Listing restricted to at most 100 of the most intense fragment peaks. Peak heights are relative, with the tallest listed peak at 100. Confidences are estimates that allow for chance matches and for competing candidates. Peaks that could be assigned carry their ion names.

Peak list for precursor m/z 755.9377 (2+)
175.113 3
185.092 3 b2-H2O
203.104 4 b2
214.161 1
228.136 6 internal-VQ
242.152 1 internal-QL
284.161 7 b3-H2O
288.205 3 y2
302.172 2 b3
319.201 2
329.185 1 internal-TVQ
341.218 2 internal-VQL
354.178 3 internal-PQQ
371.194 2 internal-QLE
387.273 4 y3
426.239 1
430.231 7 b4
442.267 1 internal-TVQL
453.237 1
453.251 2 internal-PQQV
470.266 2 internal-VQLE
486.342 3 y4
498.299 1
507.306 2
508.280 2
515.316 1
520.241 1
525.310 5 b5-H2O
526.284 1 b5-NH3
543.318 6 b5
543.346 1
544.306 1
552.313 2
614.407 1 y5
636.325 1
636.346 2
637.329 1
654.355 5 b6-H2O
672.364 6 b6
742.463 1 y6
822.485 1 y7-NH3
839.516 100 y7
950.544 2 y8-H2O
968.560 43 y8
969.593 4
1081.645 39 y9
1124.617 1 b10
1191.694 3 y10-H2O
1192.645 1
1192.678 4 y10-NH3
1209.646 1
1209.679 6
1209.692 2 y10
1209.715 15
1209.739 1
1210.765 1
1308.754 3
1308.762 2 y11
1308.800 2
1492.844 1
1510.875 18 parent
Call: TTVQLEPQQVVLR [very high, 99%]
Monoisotopic mass: 1509.8515 Da
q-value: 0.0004
Observed mass: 1509.861 Da

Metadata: The sample under study is from Strongyloides stercoralis. Recorded for this sample: material: infective third-stage larvae (iL3); time: 3 days agar plate culture; extract: RapiGest SF in TEAB lysate, tryptic digest. Protein cleavage by trypsin. The mass spectrometer used for acquisition was TripleTOF 5600.